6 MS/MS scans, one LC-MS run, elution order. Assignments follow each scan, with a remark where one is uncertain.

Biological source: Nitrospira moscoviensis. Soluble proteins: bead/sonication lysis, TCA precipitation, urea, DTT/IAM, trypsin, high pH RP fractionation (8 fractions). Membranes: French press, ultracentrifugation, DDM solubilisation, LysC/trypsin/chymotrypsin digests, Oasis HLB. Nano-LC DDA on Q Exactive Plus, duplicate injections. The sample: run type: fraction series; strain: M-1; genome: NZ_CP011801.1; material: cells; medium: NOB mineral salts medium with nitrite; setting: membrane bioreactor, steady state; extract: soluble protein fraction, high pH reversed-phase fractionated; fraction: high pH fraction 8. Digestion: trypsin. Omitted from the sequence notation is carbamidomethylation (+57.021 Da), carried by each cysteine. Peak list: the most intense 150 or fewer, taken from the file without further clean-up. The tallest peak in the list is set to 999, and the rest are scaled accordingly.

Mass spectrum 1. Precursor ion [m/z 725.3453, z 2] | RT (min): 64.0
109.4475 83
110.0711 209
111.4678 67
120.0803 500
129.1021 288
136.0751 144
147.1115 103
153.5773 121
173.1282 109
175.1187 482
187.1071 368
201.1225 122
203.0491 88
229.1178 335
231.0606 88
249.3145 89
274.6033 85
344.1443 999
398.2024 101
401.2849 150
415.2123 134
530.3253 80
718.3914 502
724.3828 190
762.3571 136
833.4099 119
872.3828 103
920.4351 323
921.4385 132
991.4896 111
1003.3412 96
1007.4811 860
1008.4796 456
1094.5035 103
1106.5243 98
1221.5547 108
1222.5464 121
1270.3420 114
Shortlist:
* LDDVSSN[+0.9840]GMELIR (confident, 99%)
Monoisotopic mass: 1448.6817 Da
Source protein: Probable transaldolase (tal, A0A0K2G788)
Position in protein: 133-145
Measured neutral mass: 1448.676 Da
Labelled peaks:
ion	m/z
y1	175.1187
VS internal	187.1071
a2	201.1225
b2	229.1178
DD internal	231.0606
b3	344.1443
y3	401.2849
y4	530.3253
y6	718.3914
y7	833.4099
y8	920.4351
y8 13C	921.4385
y9	1007.4811
y9 13C	1008.4796
y11	1221.5547

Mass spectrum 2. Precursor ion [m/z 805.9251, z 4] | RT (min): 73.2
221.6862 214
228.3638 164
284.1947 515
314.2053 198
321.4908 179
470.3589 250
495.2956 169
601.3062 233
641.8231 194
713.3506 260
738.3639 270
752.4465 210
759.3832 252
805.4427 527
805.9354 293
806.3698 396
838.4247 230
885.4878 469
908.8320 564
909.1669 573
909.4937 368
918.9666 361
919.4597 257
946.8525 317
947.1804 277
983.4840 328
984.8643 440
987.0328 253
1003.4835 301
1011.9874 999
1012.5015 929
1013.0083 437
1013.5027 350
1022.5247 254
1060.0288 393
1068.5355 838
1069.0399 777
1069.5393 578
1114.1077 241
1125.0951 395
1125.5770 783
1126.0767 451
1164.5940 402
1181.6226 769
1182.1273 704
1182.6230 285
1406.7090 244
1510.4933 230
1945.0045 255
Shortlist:
* LVAATDSTVLILGESGTGKELAANAVHQNSPR via the M+1 peak (probable, 90%)
Monoisotopic mass: 3218.6895 Da
Source protein: Sigma-54 dependent transcriptional regulator (NITMOv2_3630, A0A0K2GHD4)
Position in protein: 160-191
Measured neutral mass: 3219.671 Da (M+1 peak)
Labelled peaks:
ion	m/z
b3	284.1947
TVL internal	314.2053
y5	601.3062
y6	738.3639
b8	759.3832
y16-NH3++	838.4247
y18++	918.9666
y19++	983.4840
y20-NH3++	1003.4835
y20++	1011.9874
y9	1022.5247
y21-NH3++	1060.0288
y21++	1068.5355
y21++ 13C	1069.0399
y21++ 13C2	1069.5393
y22++	1125.0951
y11	1164.5940
y23++	1181.6226
y23++ 13C	1182.1273
y23++ 13C2	1182.6230
y13	1406.7090

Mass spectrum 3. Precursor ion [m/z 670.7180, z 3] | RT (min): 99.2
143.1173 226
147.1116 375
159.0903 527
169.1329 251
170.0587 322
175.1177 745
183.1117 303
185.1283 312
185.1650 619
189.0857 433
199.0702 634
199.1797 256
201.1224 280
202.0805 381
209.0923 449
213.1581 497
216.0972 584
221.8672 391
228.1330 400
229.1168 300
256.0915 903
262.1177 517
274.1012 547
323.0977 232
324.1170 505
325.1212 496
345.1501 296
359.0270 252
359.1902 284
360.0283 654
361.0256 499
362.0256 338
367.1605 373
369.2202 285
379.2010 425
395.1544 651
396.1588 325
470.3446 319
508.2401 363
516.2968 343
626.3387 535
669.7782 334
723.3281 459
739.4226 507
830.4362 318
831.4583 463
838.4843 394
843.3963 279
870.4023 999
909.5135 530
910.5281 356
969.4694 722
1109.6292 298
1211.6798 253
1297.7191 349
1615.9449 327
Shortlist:
* DTGIIVLSTSLAVLHINSR via the M+1 peak (probable, 90%)
Monoisotopic mass: 2008.1317 Da
Source protein: Uncharacterized protein (NITMOv2_3974, A0A0K2GHC0)
Position in protein: 21-39
Measured neutral mass: 2009.132 Da (M+1 peak)
Labelled peaks:
ion	m/z
y1	175.1177
a2	189.0857
b2-H2O	199.0702
b3-H2O	256.0915
b3	274.1012
y5	626.3387
y6	739.4226
y7	838.4843
y8	909.5135
y10	1109.6292
y12	1297.7191
b16-H2O	1615.9449

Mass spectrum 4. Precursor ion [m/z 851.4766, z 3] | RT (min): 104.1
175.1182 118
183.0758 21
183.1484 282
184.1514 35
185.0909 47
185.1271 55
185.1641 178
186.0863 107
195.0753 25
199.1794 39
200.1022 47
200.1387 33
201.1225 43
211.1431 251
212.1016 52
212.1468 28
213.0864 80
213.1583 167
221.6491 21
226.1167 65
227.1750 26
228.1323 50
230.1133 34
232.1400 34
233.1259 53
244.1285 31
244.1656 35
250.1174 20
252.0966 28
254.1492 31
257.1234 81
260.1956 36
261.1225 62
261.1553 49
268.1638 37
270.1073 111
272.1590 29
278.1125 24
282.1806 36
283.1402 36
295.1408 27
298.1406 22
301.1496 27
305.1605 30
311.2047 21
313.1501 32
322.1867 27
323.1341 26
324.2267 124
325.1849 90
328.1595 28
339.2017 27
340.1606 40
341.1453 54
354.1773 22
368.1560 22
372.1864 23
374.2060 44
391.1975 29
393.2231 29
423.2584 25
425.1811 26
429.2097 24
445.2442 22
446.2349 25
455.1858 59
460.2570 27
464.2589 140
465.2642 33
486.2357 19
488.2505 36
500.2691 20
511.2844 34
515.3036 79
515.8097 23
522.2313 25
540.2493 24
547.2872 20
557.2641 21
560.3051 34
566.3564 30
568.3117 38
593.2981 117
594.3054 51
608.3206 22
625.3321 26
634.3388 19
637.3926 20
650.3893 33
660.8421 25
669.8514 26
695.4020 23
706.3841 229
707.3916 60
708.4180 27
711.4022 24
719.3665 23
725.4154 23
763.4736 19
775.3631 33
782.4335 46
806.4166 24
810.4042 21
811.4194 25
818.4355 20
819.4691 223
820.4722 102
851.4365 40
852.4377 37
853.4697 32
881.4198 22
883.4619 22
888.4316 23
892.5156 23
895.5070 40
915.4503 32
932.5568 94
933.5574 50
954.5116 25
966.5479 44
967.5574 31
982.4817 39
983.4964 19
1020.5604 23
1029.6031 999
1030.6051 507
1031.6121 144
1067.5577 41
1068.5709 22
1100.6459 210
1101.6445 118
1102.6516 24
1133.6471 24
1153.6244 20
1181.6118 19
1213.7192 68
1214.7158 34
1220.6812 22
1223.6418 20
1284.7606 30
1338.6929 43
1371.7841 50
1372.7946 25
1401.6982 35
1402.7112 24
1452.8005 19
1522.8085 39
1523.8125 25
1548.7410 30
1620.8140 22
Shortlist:
* GQAQTAGPIKDLSALAPLLIEAAFR via the M+1 peak (confident, 99%)
Monoisotopic mass: 2550.4170 Da
Source protein: DUF4136 domain-containing protein (NITMOv2_0893, A0A0K2G8P2)
Position in protein: 162-186
Measured neutral mass: 2551.408 Da (M+1 peak)
Labelled peaks:
ion	m/z
y1	175.1182
PI-CO internal	183.1484
PI-CO internal 13C	184.1514
AL internal	185.1271
b2	186.0863
LL-CO internal	199.1794
QA internal	200.1022
LS internal	201.1225
PI internal	211.1431
QT-H2O internal	212.1016
PI internal 13C	212.1468
AGP internal	226.1167
LL internal	227.1750
QT internal	230.1133
KD internal	244.1285
LSA-H2O internal	254.1492
b3	257.1234
GPI internal	268.1638
LSA internal	272.1590
LAP internal	282.1806
AQT-H2O internal	283.1402
AQT internal	301.1496
y2-NH3	305.1605
y2	322.1867
PLL internal	324.2267
QAQ internal	328.1595
AGPI internal	339.2017
b4-NH3	368.1560
AQTA internal	372.1864
y3	393.2231
QAQT internal	429.2097
y4	464.2589
y4 13C	465.2642
y9++	515.3036
y9++ 13C	515.8097
b6	557.2641
y5	593.2981
y5 13C	594.3054
b13-H2O++	625.3321
b13++	634.3388
PLLIEA internal	637.3926
b14-H2O++	660.8421
b14++	669.8514
y6	706.3841
y6 13C	707.3916
b9-H2O	806.4166
y7	819.4691
y7 13C	820.4722
y8	932.5568
y8 13C	933.5574
y9	1029.6031
y9 13C	1030.6051
y9 13C2	1031.6121
y10	1100.6459
y10 13C	1101.6445
y10 13C2	1102.6516
y11	1213.7192
y11 13C	1214.7158
y12	1284.7606
b14	1338.6929
y13	1371.7841
y13 13C	1372.7946
b16	1522.8085
b16 13C	1523.8125

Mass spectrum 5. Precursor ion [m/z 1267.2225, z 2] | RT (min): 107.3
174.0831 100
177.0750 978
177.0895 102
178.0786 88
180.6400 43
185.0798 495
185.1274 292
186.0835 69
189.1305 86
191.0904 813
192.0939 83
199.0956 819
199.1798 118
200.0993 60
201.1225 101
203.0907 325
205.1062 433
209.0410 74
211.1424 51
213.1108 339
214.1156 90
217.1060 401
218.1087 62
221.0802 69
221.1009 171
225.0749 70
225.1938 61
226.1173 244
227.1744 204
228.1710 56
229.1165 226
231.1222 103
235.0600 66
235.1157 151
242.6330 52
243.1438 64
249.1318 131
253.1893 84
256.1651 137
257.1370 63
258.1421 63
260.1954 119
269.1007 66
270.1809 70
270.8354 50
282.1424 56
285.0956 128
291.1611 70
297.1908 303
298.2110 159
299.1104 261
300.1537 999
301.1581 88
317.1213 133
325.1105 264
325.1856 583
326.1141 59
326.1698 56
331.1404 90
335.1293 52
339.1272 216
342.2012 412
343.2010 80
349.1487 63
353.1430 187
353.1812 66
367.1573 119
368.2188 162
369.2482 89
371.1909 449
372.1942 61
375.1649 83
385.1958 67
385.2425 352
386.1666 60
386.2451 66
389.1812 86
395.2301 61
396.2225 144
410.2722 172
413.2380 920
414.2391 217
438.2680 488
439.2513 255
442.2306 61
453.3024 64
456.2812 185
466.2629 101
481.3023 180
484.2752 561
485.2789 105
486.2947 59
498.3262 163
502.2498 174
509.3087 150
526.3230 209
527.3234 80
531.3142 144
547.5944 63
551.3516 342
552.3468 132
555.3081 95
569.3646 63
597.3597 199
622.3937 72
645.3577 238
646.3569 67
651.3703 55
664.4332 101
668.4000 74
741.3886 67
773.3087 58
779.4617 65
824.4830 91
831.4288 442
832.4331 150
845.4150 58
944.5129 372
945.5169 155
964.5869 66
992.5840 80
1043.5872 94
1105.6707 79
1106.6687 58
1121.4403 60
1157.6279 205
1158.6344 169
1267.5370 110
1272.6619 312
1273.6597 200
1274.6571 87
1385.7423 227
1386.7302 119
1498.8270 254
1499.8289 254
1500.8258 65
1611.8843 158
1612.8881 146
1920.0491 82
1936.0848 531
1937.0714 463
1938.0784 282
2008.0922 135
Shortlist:
* ALDLLAPAGVILIDNVLWNGDVLK via the M+1 peak (confident, 99%)
Monoisotopic mass: 2531.4363 Da
Source protein: O-methyltransferase MdmC (mdmC, A0A0K2G8R7)
Position in protein: 149-172
Measured neutral mass: 2532.430 Da (M+1 peak)
Labelled peaks:
ion	m/z
b2	185.1274
PAG internal	226.1173
y2	260.1954
GVI internal	270.1809
b3-H2O	282.1424
LLA internal	298.2110
b3	300.1537
b3 13C	301.1581
PAGV internal	325.1856
LDL internal	342.2012
LDL internal 13C	343.2010
a4	385.2425
NGDV internal	386.1666
a4 13C	386.2451
b4-H2O	395.2301
b4	413.2380
b4 13C	414.2391
PAGVI internal	438.2680
IDNV internal	442.2306
y4-H2O	456.2812
a5	498.3262
b5	526.3230
b5 13C	527.3234
y5	531.3142
PAGVIL internal	551.3516
a6	569.3646
b6	597.3597
y6	645.3577
y6 13C	646.3569
y13-NH3++	741.3886
y7	831.4288
y7 13C	832.4331
y8	944.5129
y8 13C	945.5169
y9	1043.5872
y10	1157.6279
y10 13C	1158.6344
y11	1272.6619
y11 13C	1273.6597
y11 13C2	1274.6571
y12	1385.7423
y13	1498.8270
y13 13C	1499.8289
y13 13C2	1500.8258
y14	1611.8843
y14 13C	1612.8881
y18	1936.0848

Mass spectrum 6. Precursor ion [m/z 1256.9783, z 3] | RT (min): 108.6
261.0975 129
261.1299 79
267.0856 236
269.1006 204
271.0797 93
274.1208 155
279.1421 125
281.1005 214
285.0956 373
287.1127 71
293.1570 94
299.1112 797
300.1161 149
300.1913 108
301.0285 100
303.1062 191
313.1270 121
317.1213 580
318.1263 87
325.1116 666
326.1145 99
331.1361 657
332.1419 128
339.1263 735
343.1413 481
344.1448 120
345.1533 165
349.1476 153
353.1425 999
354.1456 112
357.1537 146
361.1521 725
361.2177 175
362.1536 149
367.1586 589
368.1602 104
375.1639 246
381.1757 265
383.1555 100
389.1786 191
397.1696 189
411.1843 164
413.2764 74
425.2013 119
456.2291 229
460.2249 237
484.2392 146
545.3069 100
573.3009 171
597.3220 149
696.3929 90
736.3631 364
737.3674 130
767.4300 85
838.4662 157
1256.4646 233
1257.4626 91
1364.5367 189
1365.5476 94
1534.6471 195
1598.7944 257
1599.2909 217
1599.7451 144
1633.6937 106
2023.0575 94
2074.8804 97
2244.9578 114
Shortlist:
* ICSLVPGVTEIVAALGLAEQLVGISHECDYPDSVR via the M+1 peak (possible, 50%)
* ICSLVPGVTEIVAALGLAEQ[+0.9840]LVGISHECDYPDSVR (unlikely, 10%)
The extra dalton could be deamidation or an isotope peak.
Measured neutral mass: 3767.913 Da (M+1 peak)
Labelled peaks (top candidate):
ion	m/z
b2	274.1208
b3-H2O	343.1413
b3-H2O 13C	344.1448
b3	361.1521
y3	361.2177
b3 13C	362.1536
b4-H2O	456.2291
a5	545.3069
b5	573.3009
y6	736.3631
y6 13C	737.3674
y11	1364.5367
y11 13C	1365.5476
y13	1534.6471
y14	1633.6937